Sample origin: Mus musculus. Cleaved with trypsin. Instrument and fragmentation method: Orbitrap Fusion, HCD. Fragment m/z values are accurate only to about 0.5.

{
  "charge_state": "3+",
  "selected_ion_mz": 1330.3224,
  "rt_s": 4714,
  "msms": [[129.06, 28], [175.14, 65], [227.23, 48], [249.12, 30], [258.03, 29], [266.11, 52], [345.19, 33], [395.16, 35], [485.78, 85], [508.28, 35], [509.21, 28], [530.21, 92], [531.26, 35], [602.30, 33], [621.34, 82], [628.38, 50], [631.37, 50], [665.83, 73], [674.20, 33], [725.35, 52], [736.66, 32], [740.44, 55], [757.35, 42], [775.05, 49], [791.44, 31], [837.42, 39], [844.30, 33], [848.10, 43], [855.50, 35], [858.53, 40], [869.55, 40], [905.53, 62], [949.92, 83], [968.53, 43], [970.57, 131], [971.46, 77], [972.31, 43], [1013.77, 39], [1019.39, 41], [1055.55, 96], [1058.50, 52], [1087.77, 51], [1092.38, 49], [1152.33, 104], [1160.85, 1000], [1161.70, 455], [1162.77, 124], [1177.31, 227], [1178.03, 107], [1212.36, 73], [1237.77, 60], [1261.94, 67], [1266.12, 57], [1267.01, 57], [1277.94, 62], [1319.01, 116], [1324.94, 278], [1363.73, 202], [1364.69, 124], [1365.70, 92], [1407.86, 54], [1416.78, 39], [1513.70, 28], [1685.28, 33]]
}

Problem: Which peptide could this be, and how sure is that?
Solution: HQELLSQQQNFIVATQSVQSFLDQHSHNLTPEER 0.99

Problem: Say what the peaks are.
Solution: y30+++ at 1160.85 | y20++ at 1177.31 | y23++ at 1319.01 | y4 at 530.21 | b5 at 621.34 | y1 at 175.14 | y15++ at 905.53 | b2 at 266.11 | y5 at 631.37 | b9 at 1092.38 | b15++ at 869.55 | y7 at 858.53 | y4 isotope at 531.26 | b4 at 508.28 | b3 at 395.16 | b2-NH3 at 249.12

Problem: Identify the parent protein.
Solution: Microtubule-actin cross-linking factor 1, isoforms 1/2/3/4 (Macf1, Q9QXZ0), residues 3778 to 3811.

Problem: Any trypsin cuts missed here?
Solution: None were missed.

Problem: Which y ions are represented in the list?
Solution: y1, y4, y5, y7, y15, y20, y23 and y30.

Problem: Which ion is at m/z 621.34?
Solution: The peak at m/z 621.34 comes from b5, that is, the first 5 residues (HQELL), charge 1+.